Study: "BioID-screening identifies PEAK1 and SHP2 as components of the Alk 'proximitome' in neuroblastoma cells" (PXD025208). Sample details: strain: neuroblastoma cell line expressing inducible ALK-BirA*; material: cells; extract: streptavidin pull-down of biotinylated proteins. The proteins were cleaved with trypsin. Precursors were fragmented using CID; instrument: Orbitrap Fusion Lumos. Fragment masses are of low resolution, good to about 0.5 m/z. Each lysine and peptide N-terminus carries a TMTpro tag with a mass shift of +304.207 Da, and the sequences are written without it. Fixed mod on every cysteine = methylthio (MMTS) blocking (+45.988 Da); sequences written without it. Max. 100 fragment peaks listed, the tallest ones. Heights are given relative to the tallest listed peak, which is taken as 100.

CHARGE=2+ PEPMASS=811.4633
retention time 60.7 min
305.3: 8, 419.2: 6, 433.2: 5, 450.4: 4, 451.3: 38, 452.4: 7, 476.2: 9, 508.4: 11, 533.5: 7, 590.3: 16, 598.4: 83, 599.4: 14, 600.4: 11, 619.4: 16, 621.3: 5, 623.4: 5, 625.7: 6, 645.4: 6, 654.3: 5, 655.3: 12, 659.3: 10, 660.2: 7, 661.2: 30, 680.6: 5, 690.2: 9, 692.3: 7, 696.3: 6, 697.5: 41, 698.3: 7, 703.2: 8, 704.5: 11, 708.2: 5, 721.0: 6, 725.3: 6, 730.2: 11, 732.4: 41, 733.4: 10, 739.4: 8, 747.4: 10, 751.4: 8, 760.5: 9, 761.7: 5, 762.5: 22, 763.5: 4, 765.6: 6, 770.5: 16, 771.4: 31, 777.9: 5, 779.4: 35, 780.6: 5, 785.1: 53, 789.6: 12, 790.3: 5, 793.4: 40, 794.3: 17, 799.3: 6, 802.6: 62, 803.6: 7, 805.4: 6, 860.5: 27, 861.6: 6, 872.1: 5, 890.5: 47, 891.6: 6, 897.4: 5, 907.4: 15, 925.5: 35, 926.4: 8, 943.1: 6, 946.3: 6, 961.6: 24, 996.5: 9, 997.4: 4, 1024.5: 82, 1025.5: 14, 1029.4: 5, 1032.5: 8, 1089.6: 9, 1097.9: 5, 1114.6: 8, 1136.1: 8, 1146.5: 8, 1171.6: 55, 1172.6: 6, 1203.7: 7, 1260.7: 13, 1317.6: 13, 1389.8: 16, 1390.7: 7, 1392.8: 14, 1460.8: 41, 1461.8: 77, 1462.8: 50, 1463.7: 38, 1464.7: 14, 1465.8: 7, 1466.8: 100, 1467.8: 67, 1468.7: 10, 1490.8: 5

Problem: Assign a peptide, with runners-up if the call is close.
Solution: GGGGGATYVFK, confident

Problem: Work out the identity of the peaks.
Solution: 419.2 is b2, 451.3 is y1, 452.4 is y1 iso1, 476.2 is b3, 590.3 is b5, 598.4 is y2, 599.4 is y2 iso1, 661.2 is b6, 697.5 is y3, 698.3 is y3 iso1, 762.5 is b7, 763.5 is b7 iso1, 802.6 is precursor-18(2+), 860.5 is y4, 861.6 is y4 iso1, 907.4 is b8-18, 925.5 is b8, 926.4 is b8 iso1, 961.6 is y5, 996.5 is a9, 1024.5 is b9, 1025.5 is b9 iso1, 1032.5 is y6, 1089.6 is y7, 1146.5 is y8, 1171.6 is b10, 1172.6 is b10 iso1, 1203.7 is y9, 1260.7 is y10

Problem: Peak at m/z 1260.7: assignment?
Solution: m/z 1260.7 corresponds to y10, i.e. the last 10 residues (GGGGATYVFK), charge 1+.

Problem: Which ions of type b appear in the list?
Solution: b2, b3, b5, b6, b7, b8, b9 and b10.

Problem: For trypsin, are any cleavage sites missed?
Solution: None.